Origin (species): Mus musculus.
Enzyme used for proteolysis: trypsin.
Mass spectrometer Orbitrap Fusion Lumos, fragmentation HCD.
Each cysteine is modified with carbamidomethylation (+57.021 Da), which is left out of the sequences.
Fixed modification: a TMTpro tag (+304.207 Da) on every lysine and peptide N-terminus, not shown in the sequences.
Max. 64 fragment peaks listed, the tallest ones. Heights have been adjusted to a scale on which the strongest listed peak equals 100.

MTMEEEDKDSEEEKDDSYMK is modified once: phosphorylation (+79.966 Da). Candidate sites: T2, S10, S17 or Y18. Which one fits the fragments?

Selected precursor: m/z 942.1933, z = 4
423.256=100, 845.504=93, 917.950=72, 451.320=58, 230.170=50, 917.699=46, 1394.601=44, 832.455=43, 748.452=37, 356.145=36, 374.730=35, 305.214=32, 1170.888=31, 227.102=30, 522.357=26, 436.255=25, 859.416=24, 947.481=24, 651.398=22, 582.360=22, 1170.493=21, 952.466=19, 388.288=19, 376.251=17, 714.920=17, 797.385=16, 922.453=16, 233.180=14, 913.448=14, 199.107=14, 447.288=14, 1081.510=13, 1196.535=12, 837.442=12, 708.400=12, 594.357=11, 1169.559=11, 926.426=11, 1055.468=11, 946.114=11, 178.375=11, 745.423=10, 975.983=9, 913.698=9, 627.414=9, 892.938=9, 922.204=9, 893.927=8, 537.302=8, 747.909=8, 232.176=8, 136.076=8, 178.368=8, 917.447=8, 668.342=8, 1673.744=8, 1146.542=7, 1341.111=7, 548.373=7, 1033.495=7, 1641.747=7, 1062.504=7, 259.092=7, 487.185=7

When tested against y7++ at 747.909, y4 at 832.455 and y5 at 947.481, the placement at S10 holds and the placement at S17 does not. The evidence from b4 at 797.385, b9++ at 859.416 and b7 at 1170.493 fits S10 and not T2. Looking at y3 at 745.423, y4 at 832.455 and y5 at 947.481, the match is with S10, not with Y18. The site is S10, that is, MTMEEEDKDS(ph)EEEKDDSYMK.

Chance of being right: 0.99
Annotation: 917.950 parent-H3PO4++++ M+1; 451.320 y1; 917.699 parent-H3PO4++++; 832.455 y4; 305.214 whole tag; 436.255 b1; 859.416 b9++; 947.481 y5; 582.360 y2; 1170.493 b7; 797.385 b4; 926.426 b5; 1055.468 b6; 745.423 y3; 975.983 y11-H3PO4++; 893.927 b10-H3PO4++; 537.302 b2; 747.909 y7++; 136.076 immonium Y; 668.342 b3; 1062.504 y6